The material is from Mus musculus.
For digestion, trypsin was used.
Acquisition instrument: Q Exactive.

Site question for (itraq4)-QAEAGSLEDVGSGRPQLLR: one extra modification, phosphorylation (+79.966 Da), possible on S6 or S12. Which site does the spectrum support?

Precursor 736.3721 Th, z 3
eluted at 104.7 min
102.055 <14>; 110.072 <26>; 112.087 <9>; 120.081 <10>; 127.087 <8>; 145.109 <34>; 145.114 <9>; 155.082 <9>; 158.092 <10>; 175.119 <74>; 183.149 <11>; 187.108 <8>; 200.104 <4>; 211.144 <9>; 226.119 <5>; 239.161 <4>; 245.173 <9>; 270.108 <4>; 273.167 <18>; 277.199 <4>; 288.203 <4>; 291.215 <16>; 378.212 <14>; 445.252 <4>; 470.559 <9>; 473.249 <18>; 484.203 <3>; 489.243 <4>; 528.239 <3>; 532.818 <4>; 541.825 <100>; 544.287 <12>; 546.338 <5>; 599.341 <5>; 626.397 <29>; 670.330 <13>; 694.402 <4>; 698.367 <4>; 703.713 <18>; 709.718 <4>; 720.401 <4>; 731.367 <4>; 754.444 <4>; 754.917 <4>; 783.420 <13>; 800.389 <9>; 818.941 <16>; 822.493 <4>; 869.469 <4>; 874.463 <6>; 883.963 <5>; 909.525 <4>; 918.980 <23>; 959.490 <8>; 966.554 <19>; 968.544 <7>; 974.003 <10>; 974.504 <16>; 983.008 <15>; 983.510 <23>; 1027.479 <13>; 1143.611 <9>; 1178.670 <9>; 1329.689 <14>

The peptide is (itraq4)-QAEAGS(ph)LEDVGSGRPQLLR; the site is S6. For y10++ at 541.825, y11++ at 599.341 and y13++ at 720.401, S6 gives a match and placement on S12 gives none.

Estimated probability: 99%
Peak annotations:
m/z 102.055: imm(E)
m/z 112.087: imm(R-NH3)
m/z 145.109: cleaved tag
m/z 158.092: y1-NH3
m/z 175.119: y1
m/z 226.119: int(PQ)
m/z 245.173: a1
m/z 273.167: b1
m/z 288.203: y2
m/z 445.252: a3
m/z 473.249: b3
m/z 532.818: y10-H2O++
m/z 541.825: y10++
m/z 544.287: b4
m/z 599.341: y11++
m/z 626.397: y5
m/z 670.330: b6-H3PO4
m/z 703.713: parent-H3PO4+++
m/z 720.401: y13++
m/z 754.917: y14-H3PO4++
m/z 783.420: b7-H3PO4
m/z 818.941: y16-H3PO4++
m/z 822.493: y7-NH3
m/z 909.525: y8-NH3
m/z 918.980: y18-H3PO4++
m/z 966.554: y9-NH3
m/z 1027.479: b9-H3PO4